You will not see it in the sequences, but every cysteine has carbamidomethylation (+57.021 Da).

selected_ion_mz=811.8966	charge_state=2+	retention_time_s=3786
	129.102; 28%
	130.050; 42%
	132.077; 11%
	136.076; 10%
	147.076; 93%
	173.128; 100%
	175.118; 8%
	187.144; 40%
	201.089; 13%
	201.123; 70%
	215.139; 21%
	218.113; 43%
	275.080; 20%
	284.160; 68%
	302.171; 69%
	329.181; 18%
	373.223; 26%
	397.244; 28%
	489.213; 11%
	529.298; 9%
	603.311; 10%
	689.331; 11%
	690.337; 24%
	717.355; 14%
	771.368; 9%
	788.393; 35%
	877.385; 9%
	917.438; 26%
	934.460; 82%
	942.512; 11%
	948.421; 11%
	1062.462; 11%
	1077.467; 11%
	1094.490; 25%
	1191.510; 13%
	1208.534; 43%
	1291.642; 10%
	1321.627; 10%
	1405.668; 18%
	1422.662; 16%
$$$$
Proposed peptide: TVTINCPFKTENAQ
Est. probability: 99%
Competing matches: none close
PTMs: only the fixed ones; Chemical formula: C69H111N19O24S; Matched intensity: 87%; Source protein: Polymeric immunoglobulin receptor (PIGR, P01833); Location: 147-160; Organism: Homo sapiens
Explained peaks: 147.076 [y1 +Q], 218.113 [y2 +A], 690.337 [y6], 934.460 [y8 +PF], 1094.490 [y9 +C], 1208.534 [y10 +N], 1321.627 [y11 +I], 1422.662 [y12 +T], 201.123 [b2 +TV], 302.171 [b3 +T], 529.298 [b5 +IN], 689.331 [b6 +C], 1291.642 [b11], 1405.668 [b12 +N], 130.050 [y1-NH3], 201.089 [y2-NH3], 917.438 [y8-NH3], 1077.467 [y9-NH3], 1191.510 [y10-NH3], 284.160 [b3-H2O], 397.244 [b4-H2O], 173.128 [a2], 187.144 [internal-TI-CO], 215.139 [internal-TI], 275.080 [internal-NC], 329.181 [internal-TIN], 373.223 [internal-PFK], 489.213 [internal-TINC], 603.311 [internal-PFKTE], 717.355 [internal-PFKTEN]

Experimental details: enzyme=trypsin.